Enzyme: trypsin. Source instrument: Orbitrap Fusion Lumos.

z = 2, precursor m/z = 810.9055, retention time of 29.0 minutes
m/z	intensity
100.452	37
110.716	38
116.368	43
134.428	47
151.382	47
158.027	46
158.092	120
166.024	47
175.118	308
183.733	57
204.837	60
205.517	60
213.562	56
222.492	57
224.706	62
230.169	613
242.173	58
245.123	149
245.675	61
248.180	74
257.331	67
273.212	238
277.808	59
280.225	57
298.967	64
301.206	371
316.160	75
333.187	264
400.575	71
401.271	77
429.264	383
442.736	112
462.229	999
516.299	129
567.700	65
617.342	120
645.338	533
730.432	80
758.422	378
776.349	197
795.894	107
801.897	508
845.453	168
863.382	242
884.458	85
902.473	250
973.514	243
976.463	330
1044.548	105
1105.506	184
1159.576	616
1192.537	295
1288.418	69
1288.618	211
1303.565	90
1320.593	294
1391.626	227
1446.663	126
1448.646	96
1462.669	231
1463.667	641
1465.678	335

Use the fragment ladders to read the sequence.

Given a precursor m/z of 810.9055 and a charge of 2+, the neutral mass equals 1619.796 Da.

y ladder, starting at 19.018 for water plus a proton, read from the C-terminus:
y1 175.118: +156.100 = R
y3 333.187: +158.069 = a gap consistent with A + S, or G + T
y4 462.229: +129.042 = E
y? 776.349: +314.120 = a gap consistent with Q + W
y? 863.382: +87.033 = S
y? 976.463: +113.081 = L/I
y? 1105.506: +129.043 = E
y? 1192.537: +87.031 = S
y? 1320.593: +128.056 = Q
MH+ minus the last y ion: 300.21 = A with the terminal +229.16

From the N-terminus, the b series, with one proton (1.007) as its origin:
b1 301.206: +300.199 = A with the terminal +229.16
b2 429.264: +128.058 = Q
b3 516.299: +87.035 = S
b4 645.338: +129.039 = E
b5 758.422: +113.084 = L/I
b6 845.453: +87.031 = S
b7 902.473: +57.020 = G
b8 973.514: +71.041 = A
b9 1044.548: +71.034 = A
b10 1159.576: +115.028 = D
b11 1288.618: +129.042 = E
Subtract the last b ion from the whole peptide (MH+, less water): 314.18 = a gap (residues unknown)

Putting the steps together: [TMT6plex]-AQSELSGAADE{158.069}R. This is not a full sequence. Mass does not tell L from I, so L stands for either.

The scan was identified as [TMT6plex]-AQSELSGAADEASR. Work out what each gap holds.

The gap of 158.069 is AS, calculated 158.069.
Calculated mass 1619.795 Da; observed 1619.796 Da.

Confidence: very high
Annotated peaks:
m/z 175.118: y1+ +R
m/z 333.187: y3+ +AS
m/z 462.229: y4+ +E
m/z 776.349: y8+
m/z 863.382: y9+ +S
m/z 976.463: y10+ +L
m/z 1105.506: y11+ +E
m/z 1192.537: y12+ +S
m/z 1320.593: y13+ +Q
m/z 301.206: b1+ +[TMT6plex]-A
m/z 429.264: b2+ +Q
m/z 516.299: b3+ +S
m/z 645.338: b4+ +E
m/z 758.422: b5+ +L
m/z 845.453: b6+ +S
m/z 902.473: b7+ +G
m/z 973.514: b8+ +A
m/z 1044.548: b9+ +A
m/z 1159.576: b10+ +D
m/z 1288.618: b11+ +E
m/z 158.092: y1-NH3+
m/z 245.123: y2-NH3+
m/z 316.160: y3-NH3+
m/z 1303.565: y13-NH3+
m/z 884.458: b7-H2O+
m/z 273.212: a1+
m/z 401.271: a2+
m/z 617.342: a4+
m/z 801.897: p-H2O++
m/z 230.169: tag ion